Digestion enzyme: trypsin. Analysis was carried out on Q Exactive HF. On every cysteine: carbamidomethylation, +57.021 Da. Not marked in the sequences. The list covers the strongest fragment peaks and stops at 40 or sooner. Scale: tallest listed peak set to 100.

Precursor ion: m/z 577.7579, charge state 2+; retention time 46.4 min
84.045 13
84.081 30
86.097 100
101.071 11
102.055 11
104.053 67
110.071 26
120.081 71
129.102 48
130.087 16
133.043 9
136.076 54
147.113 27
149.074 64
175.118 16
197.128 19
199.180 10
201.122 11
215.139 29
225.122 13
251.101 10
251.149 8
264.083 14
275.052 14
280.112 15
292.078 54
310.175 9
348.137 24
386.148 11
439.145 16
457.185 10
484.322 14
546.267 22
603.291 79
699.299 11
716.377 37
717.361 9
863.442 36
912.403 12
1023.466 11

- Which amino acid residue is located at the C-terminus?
  Lysine, i.e. K.

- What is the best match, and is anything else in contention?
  {"MCFIGPCAAK": "high, 90%"}

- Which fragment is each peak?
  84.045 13 ?
84.081 30 K-NH3 immonium
86.097 100 L/I immonium
101.071 11 ?
102.055 11 ?
104.053 67 M immonium
110.071 26 ?
120.081 71 F immonium
129.102 48 y1-H2O
130.087 16 y1-NH3
133.043 9 C(cam) immonium
136.076 54 ?
147.113 27 y1
149.074 64 ?
175.118 16 ?
197.128 19 ?
199.180 10 ?
201.122 11 y2-NH3
215.139 29 ?
225.122 13 ?
251.101 10 ?
251.149 8 ?
264.083 14 a2
275.052 14 ?
280.112 15 ?
292.078 54 b2
310.175 9 ?
348.137 24 ?
386.148 11 int(GPCA)
439.145 16 b3
457.185 10 ?
484.322 14 ?
546.267 22 y5
603.291 79 y6
699.299 11 ?
716.377 37 y7
717.361 9 ?
863.442 36 y8
912.403 12 ?
1023.466 11 y9

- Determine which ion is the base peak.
  The m/z 86.097 peak is L/I immonium, meaning the immonium ion of leucine or isoleucine.